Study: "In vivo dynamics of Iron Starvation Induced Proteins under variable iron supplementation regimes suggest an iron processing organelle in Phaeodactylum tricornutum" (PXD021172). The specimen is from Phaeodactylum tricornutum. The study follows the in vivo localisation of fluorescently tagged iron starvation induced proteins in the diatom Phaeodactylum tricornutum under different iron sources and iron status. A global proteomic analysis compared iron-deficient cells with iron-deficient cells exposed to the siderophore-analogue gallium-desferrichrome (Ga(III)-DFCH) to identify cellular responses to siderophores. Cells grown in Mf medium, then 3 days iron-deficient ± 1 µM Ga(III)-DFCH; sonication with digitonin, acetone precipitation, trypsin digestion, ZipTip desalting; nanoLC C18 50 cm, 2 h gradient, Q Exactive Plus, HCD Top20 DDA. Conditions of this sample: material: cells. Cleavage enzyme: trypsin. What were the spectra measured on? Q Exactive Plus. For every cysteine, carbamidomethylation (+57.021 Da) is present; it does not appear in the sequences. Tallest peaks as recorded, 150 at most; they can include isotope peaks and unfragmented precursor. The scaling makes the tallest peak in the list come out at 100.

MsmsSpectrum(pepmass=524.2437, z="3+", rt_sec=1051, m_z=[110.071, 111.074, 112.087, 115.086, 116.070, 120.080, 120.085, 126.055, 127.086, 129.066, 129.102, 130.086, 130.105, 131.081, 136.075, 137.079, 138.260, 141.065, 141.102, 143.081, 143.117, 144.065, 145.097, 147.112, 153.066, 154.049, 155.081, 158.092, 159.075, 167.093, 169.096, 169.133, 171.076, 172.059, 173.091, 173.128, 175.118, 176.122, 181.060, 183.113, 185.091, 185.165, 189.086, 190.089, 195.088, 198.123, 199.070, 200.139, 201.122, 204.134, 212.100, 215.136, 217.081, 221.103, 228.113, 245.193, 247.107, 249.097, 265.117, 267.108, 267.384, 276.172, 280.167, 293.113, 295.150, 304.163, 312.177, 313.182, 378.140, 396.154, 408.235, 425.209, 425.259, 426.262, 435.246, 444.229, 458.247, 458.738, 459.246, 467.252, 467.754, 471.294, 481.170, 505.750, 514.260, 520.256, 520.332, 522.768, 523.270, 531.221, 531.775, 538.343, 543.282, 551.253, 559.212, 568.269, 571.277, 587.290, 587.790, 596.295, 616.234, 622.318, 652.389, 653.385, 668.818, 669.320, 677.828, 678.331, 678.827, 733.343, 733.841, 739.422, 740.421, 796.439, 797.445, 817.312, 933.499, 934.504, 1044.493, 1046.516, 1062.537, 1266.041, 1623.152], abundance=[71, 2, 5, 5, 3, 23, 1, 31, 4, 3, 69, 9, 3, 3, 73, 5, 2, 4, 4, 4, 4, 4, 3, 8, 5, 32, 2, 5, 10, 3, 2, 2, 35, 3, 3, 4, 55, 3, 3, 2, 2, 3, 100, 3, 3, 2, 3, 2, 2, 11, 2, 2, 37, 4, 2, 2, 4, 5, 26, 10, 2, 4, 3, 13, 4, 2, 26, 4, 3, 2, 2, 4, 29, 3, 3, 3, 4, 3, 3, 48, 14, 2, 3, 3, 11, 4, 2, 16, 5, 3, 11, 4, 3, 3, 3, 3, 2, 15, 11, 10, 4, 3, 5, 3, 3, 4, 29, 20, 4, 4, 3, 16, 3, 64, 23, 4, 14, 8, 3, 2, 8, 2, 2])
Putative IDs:
  SEYEEHGSNILHR (probable)
Modifications: none | Error: -5.0 ppm | Matched intensity: 65% | Bonds covered: 11 of 12 | Protein match: Actin (PTTT1_LOCUS43983, A0A8J9T465) | Protein's organism: Phaeodactylum tricornutum | Observed mass: 1569.709 Da
Fragment ions: 110.07 is imm. H | 111.07 is imm. H 13C | 112.09 is imm. R-NH3 | 136.08 is imm. Y | 137.08 is imm. Y 13C | 158.09 is y1-NH3 | 167.09 is internal HG-CO | 175.12 is y1 | 176.12 is y1 13C | 189.09 is a2 | 190.09 is a2 13C | 195.09 is internal HG | 199.07 is b2-H2O | 217.08 is b2 | 249.10 is internal EH-H2O | 265.12 is internal EY-CO | 267.11 is internal EH | 293.11 is internal EY | 295.15 is y2-NH3 | 312.18 is y2 | 313.18 is y2 13C | 408.24 is y3-NH3 | 425.26 is y3 | 426.26 is y3 13C | 458.25 is y8-H2O²⁺ | 458.74 is y8-NH3²⁺ | 467.25 is y8²⁺ | 467.75 is y8²⁺ 13C | 520.33 is y4-H2O | 531.78 is y9²⁺ | 538.34 is y4 | 559.21 is internal YEEH | 587.29 is y10-H2O²⁺ | 587.79 is y10-H2O²⁺ 13C | 596.30 is y10²⁺ | 652.39 is y5 | 668.82 is y11-H2O²⁺ | 669.32 is y11-NH3²⁺ | 677.83 is y11²⁺ | 678.33 is y11²⁺ 13C | 678.83 is y11²⁺ 13C2 | 733.34 is y12-H2O²⁺ | 733.84 is y12-H2O²⁺ 13C | 739.42 is y6 | 740.42 is y6 13C | 796.44 is y7 | 797.45 is y7 13C | 933.50 is y8 | 934.50 is y8 13C | 1062.54 is y9